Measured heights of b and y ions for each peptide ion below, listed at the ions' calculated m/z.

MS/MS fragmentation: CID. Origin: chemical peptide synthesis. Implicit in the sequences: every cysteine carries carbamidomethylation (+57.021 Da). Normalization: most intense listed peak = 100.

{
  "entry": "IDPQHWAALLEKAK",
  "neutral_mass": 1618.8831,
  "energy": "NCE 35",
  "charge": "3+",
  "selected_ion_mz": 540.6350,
  "peak_list": [[218.150, 1, "y2"], [229.118, 7, "b2"], [238.147, 1, "y4++"], [294.689, 1, "y5++"], [296.148, 1, "b5++"], [326.171, 1, "b3"], [346.245, 1, "y3"], [351.231, 1, "y6++"], [386.750, 1, "y7++"], [389.188, 1, "b6++"], [422.269, 1, "y8++"], [424.706, 1, "b7++"], [454.230, 1, "b4"], [460.225, 2, "b8++"], [475.287, 3, "y4"], [515.308, 1, "y9++"], [516.767, 2, "b9++"], [573.309, 1, "b10++"], [583.838, 2, "y10++"], [588.372, 4, "y5"], [591.289, 1, "b5"], [637.830, 1, "b11++"], [647.867, 1, "y11++"], [696.393, 100, "y12++"], [701.456, 2, "y6"], [701.878, 2, "b12++"], [737.396, 2, "b13++"], [753.907, 11, "y13++"], [772.493, 2, "y7"], [777.368, 1, "b6"], [843.530, 1, "y8"], [848.405, 1, "b7"], [919.442, 1, "b8"], [1029.609, 1, "y9"], [1032.526, 1, "b9"], [1145.610, 1, "b10"], [1166.668, 1, "y10"], [1274.653, 1, "b11"]]
}

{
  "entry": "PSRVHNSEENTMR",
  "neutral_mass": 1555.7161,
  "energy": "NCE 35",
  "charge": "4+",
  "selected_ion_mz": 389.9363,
  "peak_list": [[153.583, 1, "y2++"], [171.100, 1, "b3++"], [175.119, 12, "y1"], [185.092, 2, "b2"], [193.112, 1, "b5+++"], [204.107, 3, "y3++"], [220.634, 5, "b4++"], [231.126, 1, "b6+++"], [260.137, 6, "b7+++"], [261.129, 6, "y4++"], [289.164, 10, "b5++"], [303.151, 30, "b8+++"], [306.159, 21, "y2"], [325.650, 3, "y5++"], [341.193, 5, "b3"], [346.165, 100, "b9+++"], [346.185, 100, "b6++"], [389.701, 8, "b7++"], [390.171, 8, "y6++"], [406.184, 4, "y10+++"], [407.207, 14, "y3"], [417.862, 34, "b11+++"], [440.262, 11, "b4"], [454.223, 56, "b8++"], [458.218, 7, "y11+++"], [461.542, 3, "b12+++"], [487.228, 5, "y12+++"], [490.709, 2, "y8++"], [518.744, 58, "b9++"], [521.250, 10, "y4"], [575.765, 41, "b10++"], [577.320, 9, "b5"], [608.772, 1, "y10++"], [650.293, 1, "y5"], [691.363, 1, "b6"], [730.339, 1, "y12++"], [778.395, 1, "b7"], [779.335, 1, "y6"], [907.438, 1, "b8"]]
}

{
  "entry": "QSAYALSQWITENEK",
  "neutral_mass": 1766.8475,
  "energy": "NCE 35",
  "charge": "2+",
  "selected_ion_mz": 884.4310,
  "peak_list": [[276.155, 1, "y2"], [287.135, 3, "b3"], [390.198, 16, "y3"], [450.198, 4, "b4"], [460.230, 1, "y7++"], [519.241, 15, "y4"], [521.235, 5, "b5"], [524.259, 2, "y8++"], [567.775, 3, "y9++"], [620.289, 70, "y5"], [624.317, 4, "y10++"], [634.320, 11, "b6"], [659.836, 4, "y11++"], [721.352, 9, "b7"], [733.373, 35, "y6"], [741.367, 9, "y12++"], [776.886, 7, "y13++"], [820.402, 15, "y14++"], [849.410, 18, "b8"], [919.452, 55, "y7"], [1035.489, 10, "b9"], [1047.510, 25, "y8"], [1134.543, 100, "y9"], [1148.573, 29, "b10"], [1247.627, 44, "y10"], [1249.621, 10, "b11"], [1318.664, 38, "y11"], [1378.664, 11, "b12"], [1481.727, 18, "y12"], [1492.707, 5, "b13"], [1552.764, 6, "y13"], [1621.749, 5, "b14"], [1639.796, 2, "y14"]]
}

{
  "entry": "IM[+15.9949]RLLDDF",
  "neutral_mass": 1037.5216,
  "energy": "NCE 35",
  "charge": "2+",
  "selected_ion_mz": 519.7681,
  "peak_list": [[166.086, 13, "y1"], [261.127, 4, "b2"], [281.113, 17, "y2"], [322.202, 3, "b5++"], [379.715, 9, "b6++"], [396.140, 10, "y3"], [417.228, 11, "b3"], [437.229, 100, "b7++"], [463.226, 2, "y7++"], [509.224, 5, "y4"], [530.312, 10, "b4"], [622.308, 5, "y5"], [643.396, 43, "b5"], [758.423, 31, "b6"], [778.409, 15, "y6"], [873.450, 22, "b7"], [925.445, 7, "y7"]]
}

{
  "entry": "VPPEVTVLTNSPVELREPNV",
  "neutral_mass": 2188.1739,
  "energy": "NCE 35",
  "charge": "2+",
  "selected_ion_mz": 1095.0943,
  "peak_list": [[329.182, 4, "y3"], [423.224, 20, "b4"], [458.225, 2, "y4"], [522.292, 13, "b5"], [614.326, 48, "y5"], [623.340, 14, "b6"], [627.328, 1, "y11++"], [677.852, 1, "y12++"], [722.408, 35, "b7"], [727.410, 36, "y6"], [734.394, 1, "y13++"], [835.492, 34, "b8"], [856.452, 34, "y7"], [866.486, 3, "b16++"], [931.007, 19, "b17++"], [936.540, 8, "b9"], [948.507, 1, "y17++"], [955.521, 3, "y8"], [979.533, 4, "b18++"], [997.034, 25, "y18++"], [1036.555, 37, "b19++"], [1045.560, 100, "y19++"], [1050.583, 19, "b10"], [1052.573, 64, "y9"], [1137.615, 15, "b11"], [1139.605, 50, "y10"], [1234.668, 1, "b12"], [1253.648, 38, "y11"], [1333.736, 12, "b13"], [1354.696, 64, "y12"], [1462.779, 13, "b14"], [1467.780, 63, "y13"], [1566.849, 11, "y14"], [1575.863, 23, "b15"], [1667.896, 15, "y15"], [1731.964, 8, "b16"], [1766.965, 4, "y16"], [1861.007, 14, "b17"], [1896.007, 1, "y17"], [1993.060, 12, "y18"]]
}

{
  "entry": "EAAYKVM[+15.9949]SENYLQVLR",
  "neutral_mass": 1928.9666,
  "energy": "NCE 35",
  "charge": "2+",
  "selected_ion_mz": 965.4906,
  "peak_list": [[272.124, 2, "b3"], [288.203, 11, "y2"], [387.271, 19, "y3"], [435.187, 10, "b4"], [448.713, 7, "b8++"], [513.234, 18, "b9++"], [515.330, 31, "y4"], [561.301, 8, "y9++"], [563.282, 22, "b5"], [570.255, 12, "b10++"], [628.414, 39, "y5"], [662.351, 54, "b6"], [684.353, 14, "y11++"], [708.329, 16, "b12++"], [748.401, 44, "y12++"], [772.359, 35, "b13++"], [791.477, 48, "y6"], [809.386, 38, "b7"], [821.893, 21, "b14++"], [829.932, 92, "y13++"], [865.451, 39, "y14++"], [878.435, 63, "b15++"], [896.418, 65, "b8"], [900.969, 56, "y15++"], [905.520, 89, "y7"], [1025.461, 16, "b9"], [1034.563, 51, "y8"], [1121.595, 78, "y9"], [1139.504, 50, "b10"], [1268.630, 79, "y10"], [1367.699, 100, "y11"], [1415.651, 26, "b12"], [1495.794, 21, "y12"], [1543.710, 14, "b13"], [1642.778, 20, "b14"], [1658.857, 16, "y13"], [1755.862, 19, "b15"], [1800.931, 1, "y15"]]
}

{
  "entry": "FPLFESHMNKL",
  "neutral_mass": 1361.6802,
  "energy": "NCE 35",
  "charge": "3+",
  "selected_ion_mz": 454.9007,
  "peak_list": [[132.102, 7, "y1"], [245.128, 23, "b2"], [253.144, 1, "y4++"], [260.197, 1, "y2"], [358.213, 5, "b3"], [365.189, 28, "y6++"], [429.711, 11, "y7++"], [429.711, 11, "b7++"], [495.231, 1, "b8++"], [503.245, 19, "y8++"], [505.280, 10, "y4"], [505.281, 10, "b4"], [552.253, 5, "b9++"], [559.787, 84, "y9++"], [608.313, 100, "y10++"], [616.300, 20, "b10++"], [634.324, 7, "b5"], [642.339, 1, "y5"], [729.371, 1, "y6"], [858.414, 2, "y7"], [858.414, 2, "b7"], [1005.482, 1, "y8"]]
}

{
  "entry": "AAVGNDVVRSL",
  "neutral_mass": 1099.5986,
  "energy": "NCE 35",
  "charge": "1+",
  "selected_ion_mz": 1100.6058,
  "peak_list": [[375.235, 3, "y3"], [413.214, 1, "b5"], [474.303, 7, "y4"], [528.241, 4, "b6"], [573.372, 100, "y5"], [627.310, 7, "b7"], [688.399, 11, "y6"], [726.378, 5, "b8"], [802.442, 2, "y7"], [859.463, 11, "y8"], [882.479, 64, "b9"], [958.532, 16, "y9"], [969.511, 27, "b10"], [1029.569, 3, "y10"]]
}

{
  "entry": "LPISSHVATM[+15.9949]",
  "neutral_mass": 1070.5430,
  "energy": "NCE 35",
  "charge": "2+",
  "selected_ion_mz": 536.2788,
  "peak_list": [[166.053, 8, "y1"], [211.144, 11, "b2"], [267.101, 23, "y2"], [287.636, 1, "y5++"], [318.179, 1, "b6++"], [324.228, 6, "b3"], [338.138, 10, "y3"], [367.713, 1, "b7++"], [374.668, 1, "y7++"], [403.232, 2, "b8++"], [411.260, 4, "b4"], [431.210, 10, "y8++"], [437.206, 5, "y4"], [453.756, 5, "b9++"], [479.737, 100, "y9++"], [498.292, 1, "b5"], [574.265, 3, "y5"], [635.351, 7, "b6"], [661.297, 7, "y6"], [734.420, 18, "b7"], [748.329, 28, "y7"], [805.457, 32, "b8"], [861.413, 23, "y8"], [906.504, 18, "b9"], [958.466, 5, "y9"]]
}